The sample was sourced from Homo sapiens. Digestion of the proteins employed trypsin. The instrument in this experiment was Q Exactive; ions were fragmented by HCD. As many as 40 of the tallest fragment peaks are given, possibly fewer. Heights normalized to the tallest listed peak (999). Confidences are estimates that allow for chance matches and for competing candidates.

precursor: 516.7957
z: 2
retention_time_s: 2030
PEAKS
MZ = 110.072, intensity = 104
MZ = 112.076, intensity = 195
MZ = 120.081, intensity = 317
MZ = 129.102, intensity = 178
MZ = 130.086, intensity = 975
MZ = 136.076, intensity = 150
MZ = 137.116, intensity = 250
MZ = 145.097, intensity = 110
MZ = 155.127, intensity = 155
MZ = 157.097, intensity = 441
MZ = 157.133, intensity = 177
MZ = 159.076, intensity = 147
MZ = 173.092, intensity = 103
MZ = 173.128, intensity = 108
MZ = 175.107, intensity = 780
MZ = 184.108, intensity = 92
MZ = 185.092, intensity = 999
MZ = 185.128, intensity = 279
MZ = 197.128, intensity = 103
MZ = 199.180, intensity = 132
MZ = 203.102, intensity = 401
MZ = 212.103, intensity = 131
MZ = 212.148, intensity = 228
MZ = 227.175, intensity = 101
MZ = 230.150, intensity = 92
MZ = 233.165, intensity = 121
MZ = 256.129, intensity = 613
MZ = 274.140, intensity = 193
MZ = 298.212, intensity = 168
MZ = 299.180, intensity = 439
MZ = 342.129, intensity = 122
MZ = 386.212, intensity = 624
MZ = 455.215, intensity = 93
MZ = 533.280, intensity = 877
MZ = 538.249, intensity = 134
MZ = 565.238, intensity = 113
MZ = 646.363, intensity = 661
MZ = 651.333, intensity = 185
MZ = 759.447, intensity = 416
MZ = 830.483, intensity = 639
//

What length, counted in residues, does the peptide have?
10 residues in total.

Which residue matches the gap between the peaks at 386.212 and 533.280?
Delta = 147.068; match: phenylalanine (F) (residue mass 147.068).

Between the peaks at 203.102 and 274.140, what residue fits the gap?
The distance between the peaks is 71.038, which fits the residue mass of alanine (A), 71.037.

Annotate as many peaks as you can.
155.127 y1 +K(+8.01), 212.148 y2 +G, 299.180 y3 +S, 386.212 y4 +S, 533.280 y5 +F, 646.363 y6 +I, 759.447 y7 +L, 830.483 y8 +A, 203.102 b2 +TT, 274.140 b3 +A, 137.116 y1-H2O, 185.092 b2-H2O, 256.129 b3-H2O, 175.107 a2, 145.097 internal TA-CO, 157.133 internal AL-CO, 173.092 internal TA, 185.128 internal AL, 199.180 internal LI-CO, 227.175 internal LI, 298.212 internal ALI, 120.081 F immonium

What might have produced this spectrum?
  TTALIFSSGK(+8.01) (99%)

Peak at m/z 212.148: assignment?
That's y2 at m/z 212.148, in other words the last 2 residues (GK), charge 1+.

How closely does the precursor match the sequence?
The error is +2.5 ppm, given a calculated m/z of 516.7944.

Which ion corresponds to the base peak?
The peak at m/z 185.092 is assigned to b2-H2O, which represents the first 2 residues (TT), charge 1+ after loss of water.